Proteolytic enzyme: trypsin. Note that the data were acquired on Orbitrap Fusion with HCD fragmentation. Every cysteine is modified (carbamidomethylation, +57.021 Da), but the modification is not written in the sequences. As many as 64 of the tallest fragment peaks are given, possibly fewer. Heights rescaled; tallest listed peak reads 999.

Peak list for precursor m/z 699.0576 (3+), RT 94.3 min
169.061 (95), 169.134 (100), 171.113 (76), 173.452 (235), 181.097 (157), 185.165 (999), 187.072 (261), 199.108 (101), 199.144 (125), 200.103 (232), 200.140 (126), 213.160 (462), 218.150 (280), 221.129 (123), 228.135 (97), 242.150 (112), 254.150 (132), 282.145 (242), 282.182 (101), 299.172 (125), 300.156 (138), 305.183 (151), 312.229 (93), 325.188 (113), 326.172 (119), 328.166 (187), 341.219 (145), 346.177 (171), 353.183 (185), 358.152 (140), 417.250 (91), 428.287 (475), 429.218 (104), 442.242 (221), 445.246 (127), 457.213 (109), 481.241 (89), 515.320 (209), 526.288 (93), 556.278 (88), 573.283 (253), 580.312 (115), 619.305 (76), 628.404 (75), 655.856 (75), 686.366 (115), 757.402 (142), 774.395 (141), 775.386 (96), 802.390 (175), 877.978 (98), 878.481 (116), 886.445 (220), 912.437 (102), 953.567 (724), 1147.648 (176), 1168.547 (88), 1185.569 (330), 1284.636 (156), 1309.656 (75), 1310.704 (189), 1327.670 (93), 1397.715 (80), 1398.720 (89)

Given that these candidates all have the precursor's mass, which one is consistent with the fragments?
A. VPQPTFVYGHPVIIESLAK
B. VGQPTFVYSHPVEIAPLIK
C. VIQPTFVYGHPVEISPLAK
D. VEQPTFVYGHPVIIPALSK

C, VIQPTFVYGHPVEISPLAK.

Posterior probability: 99%
Interpreted peaks: 185.165 [a2]; 200.140 [y2-18]; 213.160 [b2]; 218.150 [y2]; 282.182 [int PLA]; 326.172 [int PVE]; 328.166 [int PTF-18]; 341.219 [b3]; 346.177 [int PTF]; 358.152 [int YGH]; 428.287 [y4]; 445.246 [int PTFV]; 515.320 [y5]; 526.288 [int PVEIS]; 628.404 [y6]; 655.856 [y12^2+]; 877.978 [y16^2+]; 878.481 [y16^2+ iso1]; 953.567 [y9]; 1147.648 [y11]; 1310.704 [y12]
Likely also present: EGLAQVVLVGNQEAIMHSAK, charge 3, m/z 698.71; its peaks: 187.072 [b2]; 300.156 [b3]; 305.183 [y3]; 442.242 [y4]; 573.283 [y5]; 686.366 [y6]; 757.402 [y7]; 886.445 [y8]; 1185.569 [y11]; 1284.636 [y12]; 1397.715 [y13]